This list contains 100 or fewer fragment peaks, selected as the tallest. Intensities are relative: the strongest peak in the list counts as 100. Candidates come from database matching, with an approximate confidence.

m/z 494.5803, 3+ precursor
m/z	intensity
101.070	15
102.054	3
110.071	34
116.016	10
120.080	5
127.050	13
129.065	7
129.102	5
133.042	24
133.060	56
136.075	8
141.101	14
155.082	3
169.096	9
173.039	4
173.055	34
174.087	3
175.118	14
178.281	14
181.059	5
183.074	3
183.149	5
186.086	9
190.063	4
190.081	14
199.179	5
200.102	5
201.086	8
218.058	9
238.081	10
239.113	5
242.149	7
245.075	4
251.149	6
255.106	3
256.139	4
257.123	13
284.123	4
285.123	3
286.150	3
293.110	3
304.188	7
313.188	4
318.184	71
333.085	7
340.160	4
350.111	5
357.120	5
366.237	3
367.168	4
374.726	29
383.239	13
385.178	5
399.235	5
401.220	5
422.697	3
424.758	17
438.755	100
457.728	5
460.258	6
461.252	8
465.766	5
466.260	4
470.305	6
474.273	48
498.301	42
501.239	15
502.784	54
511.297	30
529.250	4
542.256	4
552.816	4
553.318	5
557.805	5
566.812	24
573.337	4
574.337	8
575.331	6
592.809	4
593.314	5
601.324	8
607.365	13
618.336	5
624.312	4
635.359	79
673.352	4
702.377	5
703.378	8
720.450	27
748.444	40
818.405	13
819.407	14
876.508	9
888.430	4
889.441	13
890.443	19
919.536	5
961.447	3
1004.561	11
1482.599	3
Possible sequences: {"REIVHIQAGQC(cam)GN": "possible, 50%", "REIVHLQAGQC(cam)GN": "possible, 50%"}
I/L variants: identical fragment masses.
Annotated peaks (best match): 101.070 is immonium Q, 102.054 is immonium E, 110.071 is immonium H, 129.065 is int(AG), 133.042 is immonium C(cam), 133.060 is y1, 173.055 is y2-NH3, 186.086 is int(GQ), 190.063 is int(C(cam)G-CO), 190.081 is y2, 200.102 is int(QA), 218.058 is int(C(cam)G), 242.149 is int(IQ), 251.149 is int(HI), 257.123 is int(QAG), 286.150 is b2, 313.188 is int(IQA), 318.184 is b5^2, 333.085 is y3-NH3, 350.111 is y3, 374.726 is b6^2, 399.235 is b3, 438.755 is b7^2, 470.305 is a4, 474.273 is b8^2, 498.301 is b4, 502.784 is b9^2, 542.256 is y10^2, 557.805 is b10-H2O^2, 566.812 is b10^2, 607.365 is a5, 618.336 is b5-NH3, 635.359 is b5, 720.450 is a6, 748.444 is b6, 876.508 is b7, 1004.561 is b9

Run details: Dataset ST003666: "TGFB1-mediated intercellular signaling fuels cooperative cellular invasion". Sampled organism(s): Homo sapiens. The study asks how leader and follower cell subpopulations, isolated from a collectively invading cancer cell population by image-guided selection (SaGA), communicate during cooperative invasion. Conditioned media from the two subpopulations were compared by label-free proteomics to define differences in their secreted proteins. Conditions of this sample: material: conditioned medium; strain: leader subpopulation. Protein digestion was performed with trypsin. Fragment spectra were generated by HCD and measured on Thermo Orbitrap Fusion Lumos Tribrid.